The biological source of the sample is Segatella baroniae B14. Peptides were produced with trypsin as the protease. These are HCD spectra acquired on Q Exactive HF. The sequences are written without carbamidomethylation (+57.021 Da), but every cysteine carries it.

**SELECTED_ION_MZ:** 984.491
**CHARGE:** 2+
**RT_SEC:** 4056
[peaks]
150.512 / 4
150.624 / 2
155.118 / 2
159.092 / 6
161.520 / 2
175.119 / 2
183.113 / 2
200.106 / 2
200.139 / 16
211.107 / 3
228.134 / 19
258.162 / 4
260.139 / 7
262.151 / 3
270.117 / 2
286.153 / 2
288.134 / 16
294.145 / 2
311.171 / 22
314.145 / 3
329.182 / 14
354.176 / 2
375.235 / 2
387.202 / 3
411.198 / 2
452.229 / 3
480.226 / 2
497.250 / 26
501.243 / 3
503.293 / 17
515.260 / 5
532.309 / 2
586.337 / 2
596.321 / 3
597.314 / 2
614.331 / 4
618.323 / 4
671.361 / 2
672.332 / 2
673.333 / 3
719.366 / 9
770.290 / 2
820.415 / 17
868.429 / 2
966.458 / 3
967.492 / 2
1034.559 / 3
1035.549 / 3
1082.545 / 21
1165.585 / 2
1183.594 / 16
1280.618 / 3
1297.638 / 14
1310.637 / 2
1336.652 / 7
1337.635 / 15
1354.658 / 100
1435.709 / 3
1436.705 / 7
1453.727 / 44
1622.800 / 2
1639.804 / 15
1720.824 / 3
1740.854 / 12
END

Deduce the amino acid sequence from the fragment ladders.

The precursor at m/z 984.491, charge 2+, has a neutral mass of 1966.967 Da.

With water plus a proton (19.018) as the starting point, the y ladder from the C-terminus reads:
y1 175.119: +156.101 = R
y2 262.151: +87.032 = S
y3 375.235: +113.084 = L/I
y4 503.293: +128.058 = Q
y5 618.323: +115.030 = D
y6 719.366: +101.043 = T
y7 820.415: +101.049 = T
y9 1082.545: +262.130 = tentatively V + Y, order unknown
y10 1183.594: +101.049 = T
y11 1297.638: +114.044 = N
y12 1354.658: +57.020 = G
y13 1453.727: +99.069 = V
y14 1639.804: +186.077 = W
y15 1740.854: +101.050 = T
MH+ - last y ion: 227.12 = tentatively A + R, or L/I + N, or Q + V, order unknown

b series, read from the N-terminus, starting from a proton (1.007):
b2 228.134: +227.127 = tentatively A + R, or L/I + N, or Q + V, order unknown
b3 329.182: +101.048 = T
b4 515.260: +186.078 = W
b5 614.331: +99.071 = V

So far the sequence reads <gap 227.127>TWVGNT<gap 262.130>TTDQLSR, with masses in place of the unread parts. Mass does not tell L from I, so L stands for either.

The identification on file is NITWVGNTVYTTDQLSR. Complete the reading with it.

NI accounts for the 227.127 gap (calc. 227.127).
VY accounts for the 262.130 gap (calc. 262.132).
The whole peptide comes to 1966.975 Da, against 1966.967 measured.

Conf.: almost certain
Peak identities: 159.092 [immonium W]; 175.119 [y(1)]; 200.139 [a(2)]; 211.107 [b(2)-NH3]; 228.134 [b(2)]; 258.162 [internal-WV-CO]; 260.139 [internal-TW-CO]; 262.151 [y(2)]; 286.153 [internal-WV]; 288.134 [internal-TW]; 311.171 [b(3)-H2O]; 329.182 [b(3)]; 375.235 [y(3)]; 387.202 [internal-TWV]; 497.250 [b(4)-H2O]; 503.293 [y(4)]; 515.260 [b(4)]; 586.337 [a(5)]; 596.321 [b(5)-H2O]; 614.331 [b(5)]; 618.323 [y(5)]; 719.366 [y(6)]; 820.415 [y(7)]; 868.429 [b(8)-H2O]; 966.458 [y(8)-NH3]; 967.492 [b(9)-H2O]; 1082.545 [y(9)]; 1165.585 [y(10)-H2O]; 1183.594 [y(10)]; 1280.618 [y(11)-NH3]; 1297.638 [y(11)]; 1336.652 [y(12)-H2O]; 1337.635 [y(12)-NH3]; 1354.658 [y(12)]; 1435.709 [y(13)-H2O]; 1436.705 [y(13)-NH3]; 1453.727 [y(13)]; 1639.804 [y(14)]; 1740.854 [y(15)]